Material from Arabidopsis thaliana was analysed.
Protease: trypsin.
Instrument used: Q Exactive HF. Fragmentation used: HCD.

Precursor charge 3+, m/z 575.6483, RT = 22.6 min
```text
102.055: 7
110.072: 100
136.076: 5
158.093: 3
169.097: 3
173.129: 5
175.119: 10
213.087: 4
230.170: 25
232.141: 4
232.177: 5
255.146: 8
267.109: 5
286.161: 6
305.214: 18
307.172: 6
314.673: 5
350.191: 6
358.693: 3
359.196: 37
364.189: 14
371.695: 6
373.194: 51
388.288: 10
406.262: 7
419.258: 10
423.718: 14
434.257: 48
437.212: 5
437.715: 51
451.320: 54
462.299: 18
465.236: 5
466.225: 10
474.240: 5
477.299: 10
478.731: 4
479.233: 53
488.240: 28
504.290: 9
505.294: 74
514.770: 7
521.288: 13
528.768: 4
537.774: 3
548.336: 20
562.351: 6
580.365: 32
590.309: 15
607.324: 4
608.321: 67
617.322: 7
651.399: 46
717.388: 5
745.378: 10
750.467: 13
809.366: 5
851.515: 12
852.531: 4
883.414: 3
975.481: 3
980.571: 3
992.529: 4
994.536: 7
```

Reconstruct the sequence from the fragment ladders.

In neutral form, the 3+ precursor at m/z 575.6483 has a mass of 1723.923 Da.

The y series goes from the C-terminus, and its starting value is water plus a proton (19.018):
y1 451.320: +432.302 = K(+304.21)
y2 580.365: +129.045 = E
y3 651.399: +71.034 = A
y4 750.467: +99.068 = V
y5 851.515: +101.048 = T
End of the y ladder to MH+: 873.42 = a gap, not read here

b ladder, starting at 1.007 for a proton, read from the N-terminus:
b1 434.257: +433.250 = E with the terminal +304.21
b2 521.288: +87.031 = S
b3 608.321: +87.033 = S
b4 745.378: +137.057 = H

Given the precursor mass, the b ion at 745.378 and the y ion at 851.515 break bonds that are 129.04 apart: E

Spectrum assigned to (tmtpro)-ESSHETVAEK(tmtpro) (calc. 1723.924 Da).

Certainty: near certain
Peak annotations: y1 at 451.320 | y2 at 580.365 | y3 at 651.399 | y4 at 750.467 | y5 at 851.515 | b1 at 434.257 | b2 at 521.288 | b3 at 608.321 | b4 at 745.378 | b4²⁺ at 373.194 | b5²⁺ at 437.715 | b6²⁺ at 488.240 | b7²⁺ at 537.774 | y2-H2O at 562.351 | b3-H2O at 590.309 | b4-H2O²⁺ at 364.189 | b6-H2O²⁺ at 479.233 | b7-H2O²⁺ at 528.768 | a1 at 406.262 | a4 at 717.388 | int(HE) at 267.109 | immonium E at 102.055 | immonium H at 110.072 | intact tag at 305.214